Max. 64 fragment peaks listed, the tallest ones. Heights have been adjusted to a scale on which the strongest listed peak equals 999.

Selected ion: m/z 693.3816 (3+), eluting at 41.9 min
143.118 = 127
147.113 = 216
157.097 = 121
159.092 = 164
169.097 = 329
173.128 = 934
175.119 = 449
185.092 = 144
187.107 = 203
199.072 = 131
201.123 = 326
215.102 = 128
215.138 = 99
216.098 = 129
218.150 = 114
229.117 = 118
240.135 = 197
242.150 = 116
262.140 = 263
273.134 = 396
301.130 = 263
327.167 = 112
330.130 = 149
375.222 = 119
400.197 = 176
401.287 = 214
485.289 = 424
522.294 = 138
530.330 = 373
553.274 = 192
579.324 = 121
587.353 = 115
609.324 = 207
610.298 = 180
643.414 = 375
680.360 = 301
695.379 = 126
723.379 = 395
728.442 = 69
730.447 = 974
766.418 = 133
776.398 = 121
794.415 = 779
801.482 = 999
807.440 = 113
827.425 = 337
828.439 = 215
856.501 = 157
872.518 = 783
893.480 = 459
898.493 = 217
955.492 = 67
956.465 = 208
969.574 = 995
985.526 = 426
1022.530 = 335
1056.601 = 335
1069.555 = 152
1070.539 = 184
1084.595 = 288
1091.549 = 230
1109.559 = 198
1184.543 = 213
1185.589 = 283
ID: SQSLHGLAVESPAASLELIR
Confidence: confident
Alternatives: none in contention
PTMs: none; Elemental formula: C90H152N26O30; Calculated monoisotopic mass: 2077.1168 Da; Share of listed intensity explained: 65%; Precursor neutral mass: 2077.123 Da; Order not shown by the fragments: S1-Q2, S3-H5
Ions assigned: SP-CO internal (157.097), PA internal (169.097), SL-CO internal (173.128), y1 (175.119), SP internal (185.092), b2-NH3 (199.072), SL internal (201.123), b2 (216.098), VE internal (229.117), PAA internal (240.135), GLA internal (242.150), SPAA internal (327.167), y3 (401.287), y9^2 (485.289), y4 (530.330), b5 (553.274), b6 (610.298), y5 (643.414), a7 (695.379), b7 (723.379), y6 (730.447), a8 (766.418), b8-H2O (776.398), b8 (794.415), y7 (801.482), y8 (872.518), b9 (893.480), y9 (969.574), b10 (1022.530), y10 (1056.601), b11-H2O (1091.549), b11 (1109.559)

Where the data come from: Enzyme used for proteolysis: trypsin. Analysis was carried out on Q Exactive.